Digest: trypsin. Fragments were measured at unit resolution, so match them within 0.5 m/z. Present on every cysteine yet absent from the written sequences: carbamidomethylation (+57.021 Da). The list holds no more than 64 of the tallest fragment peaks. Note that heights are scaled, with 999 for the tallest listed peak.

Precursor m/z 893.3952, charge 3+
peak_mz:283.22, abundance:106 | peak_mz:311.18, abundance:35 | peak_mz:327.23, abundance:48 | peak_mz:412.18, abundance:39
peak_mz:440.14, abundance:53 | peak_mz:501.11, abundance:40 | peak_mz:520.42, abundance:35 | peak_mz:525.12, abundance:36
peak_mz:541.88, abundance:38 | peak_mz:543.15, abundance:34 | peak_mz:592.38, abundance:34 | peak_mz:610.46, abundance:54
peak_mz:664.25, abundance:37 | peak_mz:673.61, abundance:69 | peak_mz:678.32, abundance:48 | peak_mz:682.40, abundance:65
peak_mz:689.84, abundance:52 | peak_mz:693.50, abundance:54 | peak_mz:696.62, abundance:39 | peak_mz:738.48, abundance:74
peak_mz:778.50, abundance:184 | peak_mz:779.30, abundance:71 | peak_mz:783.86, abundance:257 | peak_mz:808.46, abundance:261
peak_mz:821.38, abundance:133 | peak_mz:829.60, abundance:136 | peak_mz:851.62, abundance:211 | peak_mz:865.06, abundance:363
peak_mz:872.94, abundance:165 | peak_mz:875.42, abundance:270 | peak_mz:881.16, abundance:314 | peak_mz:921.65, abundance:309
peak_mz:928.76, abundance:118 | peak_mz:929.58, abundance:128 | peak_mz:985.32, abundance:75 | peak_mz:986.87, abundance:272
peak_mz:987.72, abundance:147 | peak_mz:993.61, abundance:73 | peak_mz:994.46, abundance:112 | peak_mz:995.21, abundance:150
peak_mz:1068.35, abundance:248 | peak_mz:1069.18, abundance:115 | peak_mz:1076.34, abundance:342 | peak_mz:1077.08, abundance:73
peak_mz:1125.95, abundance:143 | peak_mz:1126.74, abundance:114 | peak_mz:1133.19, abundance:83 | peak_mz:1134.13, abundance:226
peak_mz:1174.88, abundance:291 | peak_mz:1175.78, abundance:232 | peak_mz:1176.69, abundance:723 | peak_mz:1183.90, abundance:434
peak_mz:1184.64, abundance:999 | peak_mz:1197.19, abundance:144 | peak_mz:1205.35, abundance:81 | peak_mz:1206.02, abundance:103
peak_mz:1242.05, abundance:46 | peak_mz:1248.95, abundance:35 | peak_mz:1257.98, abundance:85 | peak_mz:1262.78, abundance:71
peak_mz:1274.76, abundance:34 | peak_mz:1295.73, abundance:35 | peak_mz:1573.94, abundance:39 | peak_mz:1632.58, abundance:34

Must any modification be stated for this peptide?
Yes. Modification(s): oxidation on M6, a heavy SILAC label on K15 and a heavy SILAC label on K21.

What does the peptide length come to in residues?
The peptide has 21 residues.

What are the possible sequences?
1. YFTDYM[+15.9949]LSYDYDADK[+8.0142]GWHDLK[+8.0142] 0.99

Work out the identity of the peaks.
ion	m/z
a2	283.22
b2	311.18
b3	412.18
y4	520.42
y11²⁺	682.40
y13²⁺	821.38
y14²⁺	865.06
b14-H2O²⁺	881.16
y15²⁺	921.65
b16²⁺	986.87
y16²⁺	995.21
y17²⁺	1076.34
y18²⁺	1134.13
y19²⁺	1184.64
b19-H2O²⁺	1197.19
b19²⁺	1206.02
y20²⁺	1257.98
b20²⁺	1262.78